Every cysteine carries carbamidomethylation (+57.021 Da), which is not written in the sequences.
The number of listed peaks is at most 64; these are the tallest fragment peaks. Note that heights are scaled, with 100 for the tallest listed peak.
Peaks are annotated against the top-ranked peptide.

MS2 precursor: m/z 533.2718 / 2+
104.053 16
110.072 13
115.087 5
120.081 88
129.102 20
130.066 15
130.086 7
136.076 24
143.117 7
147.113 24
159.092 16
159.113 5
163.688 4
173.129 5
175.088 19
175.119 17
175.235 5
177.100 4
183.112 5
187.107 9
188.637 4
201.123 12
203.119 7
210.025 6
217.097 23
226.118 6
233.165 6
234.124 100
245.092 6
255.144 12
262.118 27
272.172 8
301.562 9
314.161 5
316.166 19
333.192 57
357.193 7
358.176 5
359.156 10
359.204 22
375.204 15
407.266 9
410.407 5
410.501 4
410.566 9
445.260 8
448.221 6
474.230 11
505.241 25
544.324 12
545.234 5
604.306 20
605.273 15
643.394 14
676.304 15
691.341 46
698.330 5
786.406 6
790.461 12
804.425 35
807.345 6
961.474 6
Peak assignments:
147.113  y1
333.192  y2
448.221  y3
505.241  y4
604.306  y5
691.341  y6
804.425  y7
262.118  b2
375.204  b3
129.102  y1-H2O
130.086  y1-NH3
316.166  y2-NH3
786.406  y7-H2O
245.092  b2-NH3
357.193  b3-H2O
358.176  b3-NH3
234.124  a2
159.113  SV-CO internal
173.129  LS-CO internal
183.112  LS-H2O internal
187.107  SV internal
201.123  LS internal
359.156  SVGD internal
120.081  immonium F
159.092  immonium W
Ranking:
1) NFLSVGDWK - confident
Modified residues: none | Elemental formula: C50H72N12O14 | Share of listed intensity explained: 61% | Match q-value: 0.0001 | From protein: Dynein intermediate chain 3, ciliary (DPMN_181571, A0A9D4DEQ3) | Precursor neutral mass: 1064.529 Da | Residues whose order the peaks leave open: N1-F2

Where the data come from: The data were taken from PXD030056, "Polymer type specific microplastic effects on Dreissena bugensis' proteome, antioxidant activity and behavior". Source organism: Dreissena rostriformis bugensis. Sample details: material: digestive gland. The digest was prepared with trypsin. Tandem mass spectra were obtained on Q Exactive HF-X.